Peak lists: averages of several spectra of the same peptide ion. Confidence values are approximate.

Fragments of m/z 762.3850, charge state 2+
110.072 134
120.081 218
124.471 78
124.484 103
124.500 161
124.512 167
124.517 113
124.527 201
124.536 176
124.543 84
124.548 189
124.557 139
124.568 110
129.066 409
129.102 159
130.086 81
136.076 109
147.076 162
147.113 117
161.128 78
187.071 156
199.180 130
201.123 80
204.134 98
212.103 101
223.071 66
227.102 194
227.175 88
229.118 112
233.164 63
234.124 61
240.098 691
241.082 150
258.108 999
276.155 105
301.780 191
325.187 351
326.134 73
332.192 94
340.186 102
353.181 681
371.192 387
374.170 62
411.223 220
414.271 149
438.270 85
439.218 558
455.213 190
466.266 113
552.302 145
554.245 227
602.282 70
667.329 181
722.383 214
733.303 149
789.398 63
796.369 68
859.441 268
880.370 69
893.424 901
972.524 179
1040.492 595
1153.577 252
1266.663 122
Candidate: EQIIFPEIDYD[Methyl]K, 0.99
Modifications: methylation on D11
Elemental formula: C71H106N14O23
Theoretical neutral mass: 1522.7555 Da
Explained intensity: 60%
Backbone bonds with an ion: 10 of 11
Peaks accounted for: 147.113 = y1, 276.155 = y2, 439.218 = y3, 554.245 = y4, 667.329 = y5, 796.369 = y6, 893.424 = y7, 1040.492 = y8, 1153.577 = y9, 1266.663 = y10, 258.108 = b2, 371.192 = b3, 129.102 = y1-H2O, 130.086 = y1-NH3, 240.098 = b2-H2O, 241.082 = b2-NH3, 353.181 = b3-H2O, 466.266 = b4-H2O, 199.180 = internal II-CO, 201.123 = internal ID-CO, 227.102 = internal PE, 227.175 = internal II, 229.118 = internal ID, 340.186 = internal PEI, 374.170 = internal FPE, 455.213 = internal PEID, 120.081 = imm. F, 136.076 = imm. Y

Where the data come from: The sample originates from Escherichia coli. Which fragmentation method? HCD.